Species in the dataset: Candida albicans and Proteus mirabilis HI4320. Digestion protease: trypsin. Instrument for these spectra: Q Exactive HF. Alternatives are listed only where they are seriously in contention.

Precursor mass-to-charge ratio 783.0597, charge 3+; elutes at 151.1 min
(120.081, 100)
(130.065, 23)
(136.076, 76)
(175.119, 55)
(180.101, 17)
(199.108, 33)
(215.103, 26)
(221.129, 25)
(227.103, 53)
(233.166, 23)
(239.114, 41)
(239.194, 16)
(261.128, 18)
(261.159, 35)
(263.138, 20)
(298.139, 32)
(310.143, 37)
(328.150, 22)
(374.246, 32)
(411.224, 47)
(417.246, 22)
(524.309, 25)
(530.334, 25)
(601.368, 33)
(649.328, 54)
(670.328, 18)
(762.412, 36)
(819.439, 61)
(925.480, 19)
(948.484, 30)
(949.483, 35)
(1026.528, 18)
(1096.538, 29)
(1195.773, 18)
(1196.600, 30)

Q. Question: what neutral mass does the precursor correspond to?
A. 2346.157 Da, the result of (m/z minus 1.00728) times 3.

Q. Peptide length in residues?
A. 20 amino acid residues.

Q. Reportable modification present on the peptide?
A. No modifications to list.

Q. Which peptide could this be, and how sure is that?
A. THPAELLYPETFESMALIER
Conf.: near certain, 99%

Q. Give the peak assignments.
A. 120.081 [imm(F)]; 136.076 [imm(Y)]; 175.119 [y1]; 199.108 [internal PE-28]; 227.103 [internal PE]; 239.114 [b2]; 298.139 [internal PAE]; 310.143 [internal PET-18]; 328.150 [internal PET]; 411.224 [internal PAEL]; 417.246 [y3]; 524.309 [internal PAELL]; 530.334 [y4]; 601.368 [y5]; 649.328 [b6]; 762.412 [b7]; 819.439 [y7]; 925.480 [b8]; 948.484 [y8]; 949.483 [y8 iso1]; 1196.600 [y10]